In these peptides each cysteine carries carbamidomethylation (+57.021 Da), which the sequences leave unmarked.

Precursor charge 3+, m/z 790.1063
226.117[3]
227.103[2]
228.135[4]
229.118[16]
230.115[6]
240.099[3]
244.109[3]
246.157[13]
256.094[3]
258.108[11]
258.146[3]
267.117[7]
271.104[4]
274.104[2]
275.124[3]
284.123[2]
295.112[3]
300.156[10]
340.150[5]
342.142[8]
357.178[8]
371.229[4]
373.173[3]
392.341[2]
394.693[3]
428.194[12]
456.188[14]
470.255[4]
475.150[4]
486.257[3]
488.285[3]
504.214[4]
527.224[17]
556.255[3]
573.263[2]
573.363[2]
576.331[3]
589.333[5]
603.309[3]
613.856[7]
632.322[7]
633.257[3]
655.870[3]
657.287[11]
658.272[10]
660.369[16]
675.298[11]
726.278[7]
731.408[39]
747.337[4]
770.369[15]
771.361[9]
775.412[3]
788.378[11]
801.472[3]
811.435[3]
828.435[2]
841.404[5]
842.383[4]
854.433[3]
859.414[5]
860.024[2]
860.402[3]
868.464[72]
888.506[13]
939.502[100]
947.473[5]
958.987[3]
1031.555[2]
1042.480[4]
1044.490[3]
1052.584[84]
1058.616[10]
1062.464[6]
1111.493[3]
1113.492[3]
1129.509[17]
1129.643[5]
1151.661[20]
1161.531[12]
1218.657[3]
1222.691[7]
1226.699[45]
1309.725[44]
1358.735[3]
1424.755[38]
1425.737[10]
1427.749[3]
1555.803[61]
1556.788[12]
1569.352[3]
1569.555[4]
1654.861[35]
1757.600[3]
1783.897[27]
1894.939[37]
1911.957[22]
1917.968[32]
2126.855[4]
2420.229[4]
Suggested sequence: DIAVSLGPEFIPAGLSIDEALIK
Conf.: 0.90
Modified residues: none | Elemental formula: C109H178N24O34 | Calculated monoisotopic mass: 2367.2937 Da | Share of listed intensity explained: 10% | Backbone bonds with an ion: 9 of 22 | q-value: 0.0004 | Protein match: Uncharacterized protein (FUT82_06750, A0A0B7GW28) | Position in protein: 517-539 | Neutral mass: 2367.297 Da | Order not fixed by the main ion series: D1-I2, V4-S5, L6-I11, G14-L15, I17-D18, E19-K23
Fragment matches:
y5: 573.363
y7: 801.472
y8: 888.506
y10: 1058.616
y11: 1129.643
y12: 1226.699
y12²⁺: 613.856
b2: 229.118
b3: 300.156
b5: 486.257
Probably mixed in: QTGWAMLASNSVQEVMDSAVIAHAATLEAR [z=4] - b2 230.115, y2 246.157, y4 488.285, y5 589.333, y6 660.369, b6 675.298, y7 731.408, b7 788.378, b8 859.414, y8 868.464, y9 939.502, y10 1052.584, y11 1151.661, y12 1222.691, y13 1309.725, y14 1424.755, y15 1555.803, y16 1654.861, y17 1783.897, y18 1911.957

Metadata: Conditions of this sample: organism: Treponema phagedenis; material: cell pellet. Protein digestion was performed with trypsin. Acquired on Q Exactive.